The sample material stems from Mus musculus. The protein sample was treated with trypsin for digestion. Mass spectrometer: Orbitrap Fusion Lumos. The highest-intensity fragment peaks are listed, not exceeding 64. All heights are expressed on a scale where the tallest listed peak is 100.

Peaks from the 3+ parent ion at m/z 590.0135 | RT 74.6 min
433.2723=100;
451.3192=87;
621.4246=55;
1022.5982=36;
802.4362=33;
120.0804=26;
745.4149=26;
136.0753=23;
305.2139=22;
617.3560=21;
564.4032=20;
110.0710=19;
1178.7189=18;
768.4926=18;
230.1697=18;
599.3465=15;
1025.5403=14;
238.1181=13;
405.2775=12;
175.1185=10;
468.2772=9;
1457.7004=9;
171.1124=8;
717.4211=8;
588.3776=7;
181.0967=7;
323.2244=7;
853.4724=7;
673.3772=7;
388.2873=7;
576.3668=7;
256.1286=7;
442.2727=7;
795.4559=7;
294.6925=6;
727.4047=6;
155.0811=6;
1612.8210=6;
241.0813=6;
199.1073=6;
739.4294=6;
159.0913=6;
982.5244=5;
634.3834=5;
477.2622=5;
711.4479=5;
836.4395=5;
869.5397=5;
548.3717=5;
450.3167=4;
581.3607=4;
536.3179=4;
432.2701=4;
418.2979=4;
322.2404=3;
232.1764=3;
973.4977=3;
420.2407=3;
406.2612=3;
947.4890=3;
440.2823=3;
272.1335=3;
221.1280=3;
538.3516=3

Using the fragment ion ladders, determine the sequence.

Charge 3+ and m/z 590.0135 put the neutral mass of the precursor at 1767.019 Da.

y series, read from the C-terminus, beginning at water plus a proton (19.018):
y1 451.3192: +432.3014 = K(+304.21)
y2 564.4032: +113.0840 = L/I
y3 621.4246: +57.0214 = G
y4 768.4926: +147.0680 = F
y5 869.5397: +101.0471 = T
Between the last y ion and the whole peptide (MH+): 898.49 = residues not identified by this step

The b ladder begins at 1.007 (a proton) and is read from the N-terminus:
b1 433.2723: +432.2650 = Q with the terminal +304.21
b3 617.3560: +184.0837 = a gap, perhaps P + S
b4 745.4149: +128.0589 = Q
b5 802.4362: +57.0213 = G

The complement of y 869.5397 lies 97.06 from b 802.4362: P

These steps get as far as [+304.2071]-Q<184.0837>QGPTFGLK[+304.2071], leaving the gaps open. Read L as L or I.

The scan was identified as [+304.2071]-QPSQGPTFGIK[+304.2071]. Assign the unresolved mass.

184.0837: PS, 184.085 by calculation
Calculated mass 1767.018 Da; observed 1767.019 Da.

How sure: very strong
Explained peaks:
  451.3192 y1
  564.4032 y2
  621.4246 y3
  768.4926 y4
  869.5397 y5
  433.2723 b1
  617.3560 b3
  745.4149 b4
  802.4362 b5
  599.3465 b3-H2O
  727.4047 b4-H2O
  982.5244 b7-H2O
  405.2775 a1
  717.4211 a4
  155.0811 internal GP
  171.1124 internal GI
  181.0967 internal PT-H2O
  199.1073 internal PT
  238.1181 internal GPT-H2O
  256.1286 internal GPT
  120.0804 imm F
  305.2139 tag ion